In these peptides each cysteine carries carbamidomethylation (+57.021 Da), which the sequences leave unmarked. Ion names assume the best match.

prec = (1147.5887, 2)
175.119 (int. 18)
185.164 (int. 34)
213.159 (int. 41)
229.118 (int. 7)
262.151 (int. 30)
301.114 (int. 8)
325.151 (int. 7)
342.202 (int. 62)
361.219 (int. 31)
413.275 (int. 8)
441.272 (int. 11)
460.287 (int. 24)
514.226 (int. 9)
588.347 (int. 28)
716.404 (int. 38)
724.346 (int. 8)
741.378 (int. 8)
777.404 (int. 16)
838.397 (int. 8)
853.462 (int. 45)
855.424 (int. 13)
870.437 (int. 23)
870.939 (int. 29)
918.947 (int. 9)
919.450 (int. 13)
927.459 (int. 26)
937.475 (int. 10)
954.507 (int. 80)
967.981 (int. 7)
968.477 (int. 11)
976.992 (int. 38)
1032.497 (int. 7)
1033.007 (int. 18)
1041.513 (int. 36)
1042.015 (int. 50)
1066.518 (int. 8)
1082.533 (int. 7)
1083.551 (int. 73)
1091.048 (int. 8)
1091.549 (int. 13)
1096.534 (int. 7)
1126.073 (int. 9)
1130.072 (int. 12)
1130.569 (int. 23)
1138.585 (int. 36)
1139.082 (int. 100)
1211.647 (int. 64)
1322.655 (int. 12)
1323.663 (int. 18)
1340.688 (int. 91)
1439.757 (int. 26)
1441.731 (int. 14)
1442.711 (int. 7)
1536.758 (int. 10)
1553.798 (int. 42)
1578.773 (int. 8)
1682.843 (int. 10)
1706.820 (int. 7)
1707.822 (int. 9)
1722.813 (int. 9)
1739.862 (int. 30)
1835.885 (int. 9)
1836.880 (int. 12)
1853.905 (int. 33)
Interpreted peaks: 175.12 (y_1+), 262.15 (y_2+), 361.22 (y_3+), 460.29 (y_4+), 588.35 (y_5+), 716.40 (y_6+), 853.46 (y_7+), 1439.76 (y_12+), 1553.80 (y_13+), 777.40 (y_13++), 1682.84 (y_14+), 1739.86 (y_15+), 870.44 (y_15++), 1853.91 (y_16+), 927.46 (y_16++), 976.99 (y_17++), 1041.51 (y_18++), 1091.05 (y_19++), 213.16 (b_2+), 342.20 (b_3+), 441.27 (b_4+), 741.38 (b_7+), 855.42 (b_8+), 1578.77 (b_14+), 1706.82 (b_15+), 1835.89 (y_16-H2O+), 1836.88 (y_16-NH3+), 918.95 (y_16-NH3++), 967.98 (y_17-H2O++), 968.48 (y_17-NH3++), 1033.01 (y_18-NH3++), 1082.53 (y_19-NH3++), 724.35 (b_7-NH3+), 838.40 (b_8-NH3+), 1322.66 (b_12-H2O+), 185.16 (a_2+), 413.28 (a_4+), 1138.59 (p-H2O++), 1139.08 (p-NH3++), 229.12 (int VE), 301.11 (int NGE), 870.94 (y_15++ isotope), 919.45 (y_16-NH3++ isotope), 1042.02 (y_18++ isotope), 1091.55 (y_19++ isotope), 1323.66 (b_12-H2O+ isotope), 1707.82 (b_15+ isotope)
Assignment: LVEVNGENVEKETHQQVVSR
Certainty: confident, 99%
Molecular formula: C96H160N30O35 | Theoretical neutral mass: 2293.1662 Da | Mass error: -1.5 ppm | Explained intensity: 71% | Cleavages seen: 15 of 19 | Protein's organism: Homo sapiens | Observed mass: 2293.163 Da | Residues whose order the peaks leave open: V9-T13

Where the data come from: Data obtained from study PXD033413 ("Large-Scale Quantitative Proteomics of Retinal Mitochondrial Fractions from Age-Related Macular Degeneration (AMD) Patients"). The sample was prepared from Homo sapiens. The protein sample was treated with trypsin for digestion. Mass spectrometer used: Orbitrap Fusion Lumos.